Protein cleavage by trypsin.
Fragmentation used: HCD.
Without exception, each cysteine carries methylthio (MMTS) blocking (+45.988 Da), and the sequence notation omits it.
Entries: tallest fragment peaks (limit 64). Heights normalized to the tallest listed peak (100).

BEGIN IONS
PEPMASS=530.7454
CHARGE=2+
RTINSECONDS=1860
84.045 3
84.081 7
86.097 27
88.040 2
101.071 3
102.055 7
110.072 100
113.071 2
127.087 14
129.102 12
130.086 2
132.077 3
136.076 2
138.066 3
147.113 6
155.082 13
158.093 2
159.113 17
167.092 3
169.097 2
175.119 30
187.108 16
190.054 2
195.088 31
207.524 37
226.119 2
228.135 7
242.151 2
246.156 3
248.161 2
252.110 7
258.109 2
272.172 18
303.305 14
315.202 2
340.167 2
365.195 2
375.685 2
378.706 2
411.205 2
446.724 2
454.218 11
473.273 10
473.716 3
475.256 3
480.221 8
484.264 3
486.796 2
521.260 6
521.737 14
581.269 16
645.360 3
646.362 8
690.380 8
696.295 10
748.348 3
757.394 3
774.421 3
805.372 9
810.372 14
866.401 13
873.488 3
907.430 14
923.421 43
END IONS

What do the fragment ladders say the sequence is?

The 2+ precursor at m/z 530.7454 corresponds to a neutral mass of 1059.476 Da.

y series (read from the C-terminus; start 19.018, water plus a proton):
y1 175.119: +156.101 = R
y 581.269: +406.150 = unidentified residues
y 696.295: +115.026 = D
y 866.401: +170.106 = a gap that fits A + V, or G + L/I (order open)
y 923.421: +57.020 = G
Subtracting the last y ion from MH+: 137.06 = H

b ladder from the N-terminus, baseline proton = 1.007:
b2 195.088: +194.081 = a gap that fits G + H (order open)
b3 252.110: +57.022 = G
b4 365.195: +113.085 = L/I
b5 480.221: +115.026 = D

Combined: HGGLD<gap 406.150>R. These steps give only the mass of each gap. Mass does not tell L from I, so L stands for either.

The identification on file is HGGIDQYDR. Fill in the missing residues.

406.150 = QYD (calculated 406.149)
Peptide mass: 1059.473 Da (calculated).

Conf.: near certain
Identified fragments:
mz,ion
84.045,immonium Q-NH3
86.097,immonium L/I
88.040,immonium D
101.071,immonium Q
110.072,immonium H
136.076,immonium Y
158.093,y1-NH3
167.092,a2
175.119,y1
195.088,b2
228.135,internal GGI
252.110,b3
365.195,b4
480.221,b5
521.737,p-H2O++
581.269,y4
696.295,y5
866.401,y7
923.421,y8